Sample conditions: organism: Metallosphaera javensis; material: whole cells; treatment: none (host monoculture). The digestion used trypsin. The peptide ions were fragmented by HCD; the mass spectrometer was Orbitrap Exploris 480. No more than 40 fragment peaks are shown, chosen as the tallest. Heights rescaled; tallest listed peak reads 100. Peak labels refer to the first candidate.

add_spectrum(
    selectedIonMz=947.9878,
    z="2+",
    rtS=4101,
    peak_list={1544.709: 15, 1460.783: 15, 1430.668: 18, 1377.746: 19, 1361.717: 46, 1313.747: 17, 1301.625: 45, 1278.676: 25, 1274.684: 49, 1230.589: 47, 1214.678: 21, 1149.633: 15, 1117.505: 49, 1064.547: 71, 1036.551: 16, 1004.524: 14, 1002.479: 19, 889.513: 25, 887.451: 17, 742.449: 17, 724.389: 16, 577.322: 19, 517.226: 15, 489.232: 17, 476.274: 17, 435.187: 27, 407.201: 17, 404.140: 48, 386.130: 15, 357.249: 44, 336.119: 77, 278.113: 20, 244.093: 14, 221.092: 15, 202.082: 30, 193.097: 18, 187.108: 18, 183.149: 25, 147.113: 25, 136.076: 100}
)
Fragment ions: imm(Y) = 136.076, y_1 = 147.113, a_2 = 193.097, b_2 = 221.092, b_3 = 336.119, b_4 = 435.187, y_9 = 1064.547, y_11 = 1274.684, y_12 = 1361.717, y_13 = 1460.783
Hits:
#1 GYDVVSPIPTC[Carbamidomethyl]TLMLTK (0.90)
Chemical formula: C84H139N19O26S2 | Calculated mass: 1893.9580 Da | Cleavages seen: 7 of 16 | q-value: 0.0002 | Stretches of unproven order: G1-Y2, P7-I8, P9-T16
Apparently also in the isolation window: NSSDIVELM[Oxidation]FGSQLPIK/2 at m/z 947.48, with b_2 = 202.082, y_3 = 357.249, b_4 = 404.140, b_5 = 517.226, y_7 = 742.449, y_8 = 889.513, y_9 = 1036.551, y_10 = 1149.633, y_11 = 1278.676, y_12 = 1377.746